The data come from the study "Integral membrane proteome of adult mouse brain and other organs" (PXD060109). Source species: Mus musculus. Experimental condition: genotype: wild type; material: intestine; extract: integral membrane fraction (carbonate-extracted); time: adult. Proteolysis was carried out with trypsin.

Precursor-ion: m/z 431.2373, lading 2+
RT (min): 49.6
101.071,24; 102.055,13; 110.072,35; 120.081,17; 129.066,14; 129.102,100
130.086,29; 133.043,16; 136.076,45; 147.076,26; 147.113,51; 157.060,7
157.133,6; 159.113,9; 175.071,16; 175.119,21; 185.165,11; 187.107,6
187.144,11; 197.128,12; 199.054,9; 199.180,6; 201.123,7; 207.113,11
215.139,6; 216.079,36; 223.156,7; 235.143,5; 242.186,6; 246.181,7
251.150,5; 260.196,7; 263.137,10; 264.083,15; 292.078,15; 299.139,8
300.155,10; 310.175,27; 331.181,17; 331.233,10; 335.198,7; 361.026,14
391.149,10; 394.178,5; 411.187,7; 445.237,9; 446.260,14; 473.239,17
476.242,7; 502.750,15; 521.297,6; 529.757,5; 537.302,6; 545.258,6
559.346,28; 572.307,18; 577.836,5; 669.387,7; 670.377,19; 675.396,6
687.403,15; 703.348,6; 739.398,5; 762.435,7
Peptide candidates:
- SSQLDALK, confident
Theoretical neutral mass: 860.4603 Da | Share of listed intensity explained: 40% | Cleavages seen: 6 of 7 | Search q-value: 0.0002 | Measured neutral mass: 860.460 Da
Assignments: 101.071: imm. Q; 129.102: y1-H2O; 130.086: y1-NH3; 147.076: a2; 147.113: y1; 157.060: b2-H2O; 175.071: b2; 242.186: y2-H2O; 260.196: y2; 300.155: internal LDA; 331.233: y3; 335.198: y6-H2O 2+; 446.260: y4; 559.346: y5; 669.387: y6-H2O; 670.377: y6-NH3; 687.403: y6